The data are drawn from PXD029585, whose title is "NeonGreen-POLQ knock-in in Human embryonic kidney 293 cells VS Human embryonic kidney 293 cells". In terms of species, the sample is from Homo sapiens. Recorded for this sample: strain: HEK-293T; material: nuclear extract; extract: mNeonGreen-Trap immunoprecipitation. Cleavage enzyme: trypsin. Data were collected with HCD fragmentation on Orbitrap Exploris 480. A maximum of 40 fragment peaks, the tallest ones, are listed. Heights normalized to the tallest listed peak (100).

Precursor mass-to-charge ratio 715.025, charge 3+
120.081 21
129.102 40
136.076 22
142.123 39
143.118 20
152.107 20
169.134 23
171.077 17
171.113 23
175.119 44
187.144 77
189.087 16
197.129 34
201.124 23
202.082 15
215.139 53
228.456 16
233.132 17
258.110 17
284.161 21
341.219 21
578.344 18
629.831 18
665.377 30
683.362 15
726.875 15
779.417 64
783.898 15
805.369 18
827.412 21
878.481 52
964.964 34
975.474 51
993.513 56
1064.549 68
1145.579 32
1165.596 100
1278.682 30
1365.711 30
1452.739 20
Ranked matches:
1. LTSSTSNSSLTADVNSGFAKR (confidence 99%)
Chemical formula: C88H147N27O35; Monoisotopic mass: 2142.0553 Da; Matched intensity: 70%; Cleavages seen: 14 of 20; Organism: Homo sapiens; Observed mass: 2142.053 Da
What each peak is: 175.119 [y1], 578.344 [y5], 665.377 [y6], 779.417 [y7], 878.481 [y8], 993.513 [y9], 1064.549 [y10], 1165.596 [y11], 1278.682 [y12], 1365.711 [y13], 683.362 [y13^2], 1452.739 [y14], 726.875 [y14^2], 783.898 [y15^2], 827.412 [y16^2], 964.964 [y19^2], 215.139 [b2], 197.129 [b2-18], 284.161 [b3-18], 187.144 [a2], 171.077 [internal TS-18], 189.087 [internal TS], 201.124 [internal SL], 202.082 [internal SN], 120.081 [imm F]
Probable second peptide in the scan: AVIGIGIEEEDRK [z=2] - 171.113 [b2], 341.219 [b4], 805.369 [y6], 975.474 [y8], 1145.579 [y10]